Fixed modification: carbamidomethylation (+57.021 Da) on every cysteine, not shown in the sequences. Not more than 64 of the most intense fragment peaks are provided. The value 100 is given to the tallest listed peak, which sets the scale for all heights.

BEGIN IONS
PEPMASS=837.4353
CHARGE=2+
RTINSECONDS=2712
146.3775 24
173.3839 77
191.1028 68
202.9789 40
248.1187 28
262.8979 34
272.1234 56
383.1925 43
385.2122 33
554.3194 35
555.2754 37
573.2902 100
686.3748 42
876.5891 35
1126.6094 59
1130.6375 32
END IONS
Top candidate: GVDLYPTLELPVGETA
Certainty: 90%
PTMs: none; Formula: C76H120N16O26; Theoretical neutral mass: 1672.8560 Da; Mass error: +0.0 ppm; Bond coverage: 6 of 15; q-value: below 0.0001; Species: Ferrimicrobium acidiphilum; Observed mass: 1672.856 Da; Specificity: one end was not made by the enzyme; Order taken from the database: G1-D3, P6-E9, P11-E14, T15-A16
Peak annotations:
191.1028 → y2
573.2902 → y6
686.3748 → y7
1126.6094 → y11
272.1234 → b3
385.2122 → b4
555.2754 → y6-H2O
383.1925 → internal-PVGE
554.3194 → internal-PTLEL

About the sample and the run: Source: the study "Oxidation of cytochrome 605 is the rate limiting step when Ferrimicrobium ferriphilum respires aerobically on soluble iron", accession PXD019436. Sample from Ferrimicrobium acidiphilum DSM 19497. Sample details: strain: DSM 19497; material: cells. Proteins were subjected to digestion with trypsin. The mass spectrometer used was Orbitrap Fusion, with HCD as the fragmentation method.